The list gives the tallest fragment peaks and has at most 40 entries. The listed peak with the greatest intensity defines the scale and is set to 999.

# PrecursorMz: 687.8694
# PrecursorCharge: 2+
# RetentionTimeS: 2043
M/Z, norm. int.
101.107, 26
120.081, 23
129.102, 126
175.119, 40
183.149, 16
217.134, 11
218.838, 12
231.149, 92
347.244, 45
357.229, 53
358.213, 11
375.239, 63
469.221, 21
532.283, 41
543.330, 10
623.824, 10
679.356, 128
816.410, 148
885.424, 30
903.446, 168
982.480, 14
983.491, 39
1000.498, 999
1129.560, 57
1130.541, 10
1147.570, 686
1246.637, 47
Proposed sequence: KVFPSHFTQQR - very strong, 99%
Chemical formula: C63H95N19O16 | Monoisotopic mass: 1373.7204 Da | Precursor error: +2.8 ppm | Intensity explained: 90% | Cleavages seen: 8 of 10 | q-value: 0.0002 | Protein match: E3 ubiquitin-protein ligase HUWE1 (HUWE1, Q7Z6Z7) | Location: 3345-3355 | Species: Homo sapiens | Precursor neutral mass: 1373.724 Da
Interpreted peaks: 175.119 y1, 532.283 y4, 679.356 y5, 816.410 y6, 903.446 y7, 1000.498 y8, 1147.570 y9, 1246.637 y10, 623.824 y10++, 375.239 b3, 885.424 y7-H2O, 982.480 y8-H2O, 1129.560 y9-H2O, 1130.541 y9-NH3, 357.229 b3-H2O, 358.213 b3-NH3, 101.107 a1, 347.244 a3, 469.221 int FPSH, 120.081 imm(F)

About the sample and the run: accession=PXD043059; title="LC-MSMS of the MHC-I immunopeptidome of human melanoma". Sampled organism(s): Homo sapiens. Experimental condition: extract: MHC class I immunoprecipitated peptides. These are peptides measured without any protease digest. Spectra were acquired on orbitrap.